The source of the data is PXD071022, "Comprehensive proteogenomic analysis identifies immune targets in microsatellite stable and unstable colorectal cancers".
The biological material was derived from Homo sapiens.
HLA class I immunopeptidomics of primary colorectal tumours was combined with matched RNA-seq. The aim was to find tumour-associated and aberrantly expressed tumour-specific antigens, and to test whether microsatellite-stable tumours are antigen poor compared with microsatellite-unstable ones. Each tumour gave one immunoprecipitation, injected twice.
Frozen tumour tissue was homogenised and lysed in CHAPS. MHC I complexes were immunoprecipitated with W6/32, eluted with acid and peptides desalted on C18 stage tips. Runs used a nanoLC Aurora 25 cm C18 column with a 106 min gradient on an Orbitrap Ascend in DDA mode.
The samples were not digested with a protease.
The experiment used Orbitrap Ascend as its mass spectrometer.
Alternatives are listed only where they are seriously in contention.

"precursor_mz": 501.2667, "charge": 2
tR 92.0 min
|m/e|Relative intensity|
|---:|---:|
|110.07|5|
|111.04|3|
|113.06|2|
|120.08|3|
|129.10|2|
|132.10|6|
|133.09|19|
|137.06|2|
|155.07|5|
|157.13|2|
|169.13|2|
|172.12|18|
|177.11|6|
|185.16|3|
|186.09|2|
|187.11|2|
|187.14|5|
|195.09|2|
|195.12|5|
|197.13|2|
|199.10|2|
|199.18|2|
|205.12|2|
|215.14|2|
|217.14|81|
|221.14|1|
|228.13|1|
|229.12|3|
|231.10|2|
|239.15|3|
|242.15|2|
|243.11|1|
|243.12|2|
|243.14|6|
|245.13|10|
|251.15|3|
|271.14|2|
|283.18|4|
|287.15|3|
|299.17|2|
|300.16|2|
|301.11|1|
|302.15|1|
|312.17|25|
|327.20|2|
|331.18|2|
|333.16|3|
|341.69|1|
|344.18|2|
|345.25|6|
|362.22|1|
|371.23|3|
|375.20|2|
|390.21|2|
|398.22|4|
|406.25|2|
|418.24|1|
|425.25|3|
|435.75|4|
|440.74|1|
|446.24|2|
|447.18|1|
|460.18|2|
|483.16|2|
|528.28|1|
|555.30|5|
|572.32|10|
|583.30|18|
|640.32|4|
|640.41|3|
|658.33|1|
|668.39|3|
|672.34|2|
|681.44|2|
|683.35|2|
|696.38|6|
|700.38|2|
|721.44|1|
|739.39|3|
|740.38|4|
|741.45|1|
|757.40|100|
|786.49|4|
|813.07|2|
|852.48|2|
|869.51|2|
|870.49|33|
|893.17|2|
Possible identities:
#1 MLGQFLHGV (prob. 0.99)
Modified residues: none
Error: +2.4 ppm
Bonds covered: 6 of 8
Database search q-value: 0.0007
From protein: Solute carrier organic anion transporter family member 4A1 (SLCO4A1, Q96BD0)
Species: Homo sapiens
Observed mass: 1000.519 Da
Interpreted peaks:
- imm(H), 110.07
- imm(F), 120.08
- internal GQ, 186.09
- internal HG, 195.09
- a2, 217.14
- b2, 245.13
- internal LH, 251.15
- internal LGQ, 299.17
- b3, 302.15
- y3, 312.17
- internal GQF, 333.16
- internal FLH, 398.22
- y4, 425.25
- y8++, 435.75
- internal LGQF, 446.24
- y5, 572.32
- y6-NH3, 683.35
- y6, 700.38
- y7-NH3, 740.38
- y7, 757.40
- y8, 870.49